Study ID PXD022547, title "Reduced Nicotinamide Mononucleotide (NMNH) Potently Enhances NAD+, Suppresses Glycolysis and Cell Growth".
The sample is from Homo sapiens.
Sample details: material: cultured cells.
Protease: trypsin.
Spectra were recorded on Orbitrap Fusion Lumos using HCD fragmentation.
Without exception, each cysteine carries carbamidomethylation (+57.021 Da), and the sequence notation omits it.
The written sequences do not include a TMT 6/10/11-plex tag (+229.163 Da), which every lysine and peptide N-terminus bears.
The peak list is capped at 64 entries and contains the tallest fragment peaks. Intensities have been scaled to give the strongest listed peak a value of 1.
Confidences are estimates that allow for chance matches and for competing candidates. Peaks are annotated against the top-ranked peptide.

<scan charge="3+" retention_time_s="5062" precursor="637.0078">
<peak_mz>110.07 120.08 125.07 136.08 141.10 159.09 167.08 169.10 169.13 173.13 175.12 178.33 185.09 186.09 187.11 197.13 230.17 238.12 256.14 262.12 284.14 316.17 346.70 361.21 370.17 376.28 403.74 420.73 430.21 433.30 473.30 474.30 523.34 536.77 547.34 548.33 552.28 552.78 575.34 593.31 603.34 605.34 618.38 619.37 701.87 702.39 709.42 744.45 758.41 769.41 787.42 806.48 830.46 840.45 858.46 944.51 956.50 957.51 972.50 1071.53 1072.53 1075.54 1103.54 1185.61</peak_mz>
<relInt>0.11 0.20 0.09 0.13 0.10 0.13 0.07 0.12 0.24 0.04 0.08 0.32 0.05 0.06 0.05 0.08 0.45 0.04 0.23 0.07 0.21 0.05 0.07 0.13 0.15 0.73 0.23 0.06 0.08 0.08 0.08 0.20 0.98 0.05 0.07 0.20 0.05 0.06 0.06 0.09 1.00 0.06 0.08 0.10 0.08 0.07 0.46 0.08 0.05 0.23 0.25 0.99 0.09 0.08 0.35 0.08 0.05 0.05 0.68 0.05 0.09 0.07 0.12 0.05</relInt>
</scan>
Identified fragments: 376.28: y1+; 523.34: y2+; 709.42: y3+; 806.48: y4+; 403.74: y4++; 361.21: b1+; 474.30: b2+; 603.34: b3+; 787.42: b5+; 858.46: b6+; 972.50: b7+; 1103.54: b8+; 346.70: y3-NH3++; 769.41: b5-H2O+; 840.45: b6-H2O+; 575.34: a3+; 830.46: a6+; 944.51: a7+; 1075.54: a8+; 167.08: internal PS-H2O; 185.09: internal PS; 186.09: internal AN; 256.14: internal PW-CO; 284.14: internal PW; 370.17: internal PSAN; 120.08: imm. F; 159.09: imm. W; 230.17: intact tag
Potential peptides:
1) MLEPSANMPWFK | confident, 99%
Modified residues: only the fixed ones; Elemental formula: C83[13C]8H139N17[15N]2O21S2; Theoretical neutral mass: 1908.0043 Da; Mass error: -1.5 ppm; Intensity explained: 73%; Bonds covered: 10 of 11; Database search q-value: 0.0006; Observed mass: 1908.002 Da; Specificity: one end was not made by the enzyme; Order not fixed by the main ion series: P4-S5